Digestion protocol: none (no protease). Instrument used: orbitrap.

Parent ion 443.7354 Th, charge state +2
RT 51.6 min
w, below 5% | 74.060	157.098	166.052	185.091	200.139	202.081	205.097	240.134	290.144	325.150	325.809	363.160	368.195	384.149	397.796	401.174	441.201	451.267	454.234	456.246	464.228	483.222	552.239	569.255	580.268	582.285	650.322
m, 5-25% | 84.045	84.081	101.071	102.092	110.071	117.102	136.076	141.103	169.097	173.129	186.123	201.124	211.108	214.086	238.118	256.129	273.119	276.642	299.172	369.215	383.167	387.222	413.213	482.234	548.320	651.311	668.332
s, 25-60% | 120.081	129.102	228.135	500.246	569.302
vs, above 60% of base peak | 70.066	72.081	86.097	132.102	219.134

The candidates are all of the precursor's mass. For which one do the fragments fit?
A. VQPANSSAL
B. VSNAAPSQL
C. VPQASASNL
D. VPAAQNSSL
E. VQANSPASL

E, namely VQANSPASL. Matched b and y ions by option: 2 for A, 1 for B, 1 for C, 3 for D and 8 for E.

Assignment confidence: high, 99%
Peak assignments:
imm P	70.066
imm V	72.081
imm Q-NH3	84.045
imm L/I	86.097
imm Q	101.071
y1	132.102
internal PA-CO	141.103
internal SP-CO	157.098
internal PA	169.097
internal SP	185.091
a2	200.139
y2-H2O	201.124
internal NS	202.081
b2-NH3	211.108
y2	219.134
b2	228.135
internal SPA-H2O	238.118
internal SPA	256.129
internal ANS	273.119
b3	299.172
y4-H2O	369.215
y4	387.222
b4	413.213
y5-H2O	456.246
b5-H2O	482.234
b5-NH3	483.222
b5	500.246
b6-NH3	580.268
b7-H2O	650.322
b7-NH3	651.311
b7	668.332